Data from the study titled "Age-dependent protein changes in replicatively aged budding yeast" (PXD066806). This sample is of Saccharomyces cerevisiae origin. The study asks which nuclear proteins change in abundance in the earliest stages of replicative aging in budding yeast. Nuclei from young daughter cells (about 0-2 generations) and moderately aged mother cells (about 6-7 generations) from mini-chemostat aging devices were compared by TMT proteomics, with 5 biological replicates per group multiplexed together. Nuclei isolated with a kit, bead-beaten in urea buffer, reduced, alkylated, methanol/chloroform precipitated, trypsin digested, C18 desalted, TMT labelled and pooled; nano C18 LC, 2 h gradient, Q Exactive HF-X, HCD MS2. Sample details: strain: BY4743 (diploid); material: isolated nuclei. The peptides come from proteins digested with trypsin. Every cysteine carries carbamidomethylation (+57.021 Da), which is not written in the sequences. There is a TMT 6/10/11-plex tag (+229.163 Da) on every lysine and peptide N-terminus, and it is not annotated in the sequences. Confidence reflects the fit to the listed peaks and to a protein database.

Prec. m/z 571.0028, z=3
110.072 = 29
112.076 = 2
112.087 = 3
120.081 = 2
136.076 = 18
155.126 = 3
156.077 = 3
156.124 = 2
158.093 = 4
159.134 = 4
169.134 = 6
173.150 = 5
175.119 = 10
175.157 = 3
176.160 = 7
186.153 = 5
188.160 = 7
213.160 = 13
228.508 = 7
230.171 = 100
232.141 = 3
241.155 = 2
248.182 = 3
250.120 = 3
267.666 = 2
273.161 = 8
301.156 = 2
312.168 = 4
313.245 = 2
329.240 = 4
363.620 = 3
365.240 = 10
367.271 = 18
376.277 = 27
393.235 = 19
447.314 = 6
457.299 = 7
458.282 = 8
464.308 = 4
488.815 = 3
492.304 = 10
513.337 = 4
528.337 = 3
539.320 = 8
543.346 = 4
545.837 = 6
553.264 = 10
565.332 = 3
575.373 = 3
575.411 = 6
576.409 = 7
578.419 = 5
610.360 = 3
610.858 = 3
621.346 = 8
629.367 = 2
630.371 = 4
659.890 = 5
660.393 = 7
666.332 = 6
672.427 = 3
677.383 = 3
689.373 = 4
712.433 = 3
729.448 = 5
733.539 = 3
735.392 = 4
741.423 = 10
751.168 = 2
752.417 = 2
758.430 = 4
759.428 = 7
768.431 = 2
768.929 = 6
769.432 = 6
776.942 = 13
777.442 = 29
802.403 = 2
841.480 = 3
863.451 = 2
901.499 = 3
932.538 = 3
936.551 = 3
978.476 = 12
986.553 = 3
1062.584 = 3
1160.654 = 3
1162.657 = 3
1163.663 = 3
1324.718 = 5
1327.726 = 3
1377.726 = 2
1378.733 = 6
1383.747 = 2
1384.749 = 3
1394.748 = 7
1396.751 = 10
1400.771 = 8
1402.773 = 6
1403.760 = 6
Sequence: YVENQDKK
Assignment confidence: high
Formula: C68[13C]12H130N15[15N]3O22
Error: -3.2 ppm
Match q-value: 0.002
Species: Saccharomyces cerevisiae
Observed mass: 1709.987 Da
Termini: one end was not made by the enzyme
Assigned peaks: 136.076 imm. Y; 230.171 intact tag; 365.240 a1; 367.271 y2^2; 376.277 y1; 393.235 b1; 464.308 a2; 488.815 y4^2; 492.304 b2; 545.837 y5^2; 565.332 parent-NH3^3; 610.360 y6^2; 610.858 y6^2 M+1; 621.346 b3; 659.890 y7^2; 660.393 y7^2 M+1; 733.539 y2; 735.392 b4; 863.451 b5; 978.476 b6